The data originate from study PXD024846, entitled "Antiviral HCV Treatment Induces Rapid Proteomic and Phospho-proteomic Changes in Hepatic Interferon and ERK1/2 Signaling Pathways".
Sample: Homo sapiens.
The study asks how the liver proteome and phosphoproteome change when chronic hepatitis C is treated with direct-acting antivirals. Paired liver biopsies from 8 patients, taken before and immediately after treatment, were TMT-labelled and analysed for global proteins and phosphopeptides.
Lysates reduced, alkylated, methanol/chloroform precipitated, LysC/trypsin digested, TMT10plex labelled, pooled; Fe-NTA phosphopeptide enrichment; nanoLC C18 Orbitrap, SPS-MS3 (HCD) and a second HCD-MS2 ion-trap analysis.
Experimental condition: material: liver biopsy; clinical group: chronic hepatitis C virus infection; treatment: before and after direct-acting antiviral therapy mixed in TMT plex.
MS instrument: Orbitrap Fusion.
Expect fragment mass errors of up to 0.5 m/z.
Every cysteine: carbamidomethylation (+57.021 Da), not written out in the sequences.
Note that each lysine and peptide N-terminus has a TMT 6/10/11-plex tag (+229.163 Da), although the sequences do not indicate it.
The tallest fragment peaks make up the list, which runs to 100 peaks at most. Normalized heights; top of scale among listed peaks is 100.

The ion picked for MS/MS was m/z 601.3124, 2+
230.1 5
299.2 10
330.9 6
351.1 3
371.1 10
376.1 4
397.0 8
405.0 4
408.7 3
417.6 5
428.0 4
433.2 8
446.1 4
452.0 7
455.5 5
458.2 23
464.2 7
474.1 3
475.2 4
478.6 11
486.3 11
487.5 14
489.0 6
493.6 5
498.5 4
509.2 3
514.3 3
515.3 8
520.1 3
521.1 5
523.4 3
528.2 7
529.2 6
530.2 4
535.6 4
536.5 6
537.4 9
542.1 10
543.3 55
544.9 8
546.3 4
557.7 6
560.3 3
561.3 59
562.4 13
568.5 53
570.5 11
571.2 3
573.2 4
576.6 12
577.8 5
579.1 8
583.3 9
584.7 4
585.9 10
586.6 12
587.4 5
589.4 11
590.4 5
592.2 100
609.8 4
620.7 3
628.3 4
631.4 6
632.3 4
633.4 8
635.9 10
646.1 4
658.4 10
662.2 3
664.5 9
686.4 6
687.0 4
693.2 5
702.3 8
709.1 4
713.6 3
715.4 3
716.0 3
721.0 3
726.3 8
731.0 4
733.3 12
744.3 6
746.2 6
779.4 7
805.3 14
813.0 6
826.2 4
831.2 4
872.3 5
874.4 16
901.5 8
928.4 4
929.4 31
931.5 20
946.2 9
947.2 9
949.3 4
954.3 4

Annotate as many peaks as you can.
* 371.1 = y3 +PVR
* 458.2 = y4 +S
* 658.4 = y6 +SI
* 805.3 = y7 +F
* 397.0 = b1 +S(ph)
* 744.3 = b4 +FSI
* 831.2 = b5 +S
* 928.4 = b6 +P
* 446.1 = b2-98
* 726.3 = b4-18
* 733.3 = b5-98
* 929.4 = b7-98
* 592.2 = precursor-18^2

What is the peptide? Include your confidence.
* S(ph)FSISPVR - confident